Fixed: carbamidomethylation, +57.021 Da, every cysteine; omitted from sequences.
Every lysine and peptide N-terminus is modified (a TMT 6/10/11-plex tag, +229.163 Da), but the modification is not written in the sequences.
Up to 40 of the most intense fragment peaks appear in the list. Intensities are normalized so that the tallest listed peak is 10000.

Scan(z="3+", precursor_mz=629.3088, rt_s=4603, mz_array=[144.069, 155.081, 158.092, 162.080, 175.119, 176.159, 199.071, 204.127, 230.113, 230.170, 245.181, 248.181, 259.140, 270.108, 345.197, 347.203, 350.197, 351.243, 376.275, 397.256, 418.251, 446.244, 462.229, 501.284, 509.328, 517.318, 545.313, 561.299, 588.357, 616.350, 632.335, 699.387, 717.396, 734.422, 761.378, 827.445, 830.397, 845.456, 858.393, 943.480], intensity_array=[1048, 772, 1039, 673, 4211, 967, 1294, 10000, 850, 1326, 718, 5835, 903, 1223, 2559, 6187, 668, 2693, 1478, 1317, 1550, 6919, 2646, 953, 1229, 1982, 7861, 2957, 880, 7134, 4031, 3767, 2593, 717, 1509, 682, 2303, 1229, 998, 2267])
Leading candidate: DTVATQLS(ph)EAVDATR
Confidence: 99%
Modifications: phosphorylation on S8
Molecular formula: C72[13C]4H130N20[15N]O32P
Error: +0.7 ppm
Backbone bonds with an ion: 12 of 14
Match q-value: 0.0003
From protein: Perilipin-3 (PLIN3, O60664)
Position in protein: 141-155
Neutral mass: 1884.905 Da
Peaks accounted for: y(1) (175.119), y(3) (347.203), y(4) (462.229), y(5) (561.299), y(6) (632.335), y(7) (761.378), b(1) (345.197), b(2) (446.244), b(3) (545.313), b(4) (616.350), b(5) (717.396), b(6) (845.456), y(1)-NH3 (158.092), y(2)-NH3 (259.140), y(8)-H3PO4 (830.397), y(9)-H3PO4 (943.480), b(5)-H2O (699.387), b(6)-H2O (827.445), a(2) (418.251), a(3) (517.318), a(4) (588.357), TQ internal (230.113), cleaved tag (230.170)

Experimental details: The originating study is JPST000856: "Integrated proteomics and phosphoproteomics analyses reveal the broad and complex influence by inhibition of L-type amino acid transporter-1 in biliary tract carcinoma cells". Species: Homo sapiens. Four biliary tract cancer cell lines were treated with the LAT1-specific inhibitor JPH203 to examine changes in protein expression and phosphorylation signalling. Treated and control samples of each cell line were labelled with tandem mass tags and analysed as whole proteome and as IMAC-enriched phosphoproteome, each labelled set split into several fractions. Sample details: strain: KKU-213; material: biliary tract cancer cells; extract: IMAC phosphopeptide enrichment. Cleavage enzyme: trypsin. Measured on Q Exactive.